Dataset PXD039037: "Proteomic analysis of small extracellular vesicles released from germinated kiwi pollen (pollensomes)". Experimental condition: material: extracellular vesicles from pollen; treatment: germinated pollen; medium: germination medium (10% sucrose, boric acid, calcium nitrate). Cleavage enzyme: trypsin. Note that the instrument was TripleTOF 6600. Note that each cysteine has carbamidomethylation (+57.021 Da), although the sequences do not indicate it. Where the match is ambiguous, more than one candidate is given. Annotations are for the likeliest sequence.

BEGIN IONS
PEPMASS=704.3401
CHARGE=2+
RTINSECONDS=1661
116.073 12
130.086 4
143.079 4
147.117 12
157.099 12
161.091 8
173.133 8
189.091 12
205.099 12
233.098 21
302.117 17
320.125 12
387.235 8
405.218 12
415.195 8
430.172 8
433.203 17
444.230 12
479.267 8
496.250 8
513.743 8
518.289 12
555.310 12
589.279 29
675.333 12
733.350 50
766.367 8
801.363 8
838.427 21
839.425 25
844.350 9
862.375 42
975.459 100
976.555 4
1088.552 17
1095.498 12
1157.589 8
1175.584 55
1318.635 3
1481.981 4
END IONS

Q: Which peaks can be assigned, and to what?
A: 975.459 = y9, 1175.584 = y11, 733.350 = y7, 862.375 = y8, 589.279 = y5, 233.098 = b2, 302.117 = b3-H2O, 1088.552 = y10, 205.099 = a2, 320.125 = b3, 675.333 = b6, 415.195 = b4-H2O, 1157.589 = y11-H2O, 130.086 = y1-NH3

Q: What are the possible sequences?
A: TMSLLEGSPESEK, 0.99

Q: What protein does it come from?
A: Mechanosensitive ion channel protein (CEY00_Acc07228, A0A2R6RNG3), residues 658 to 670.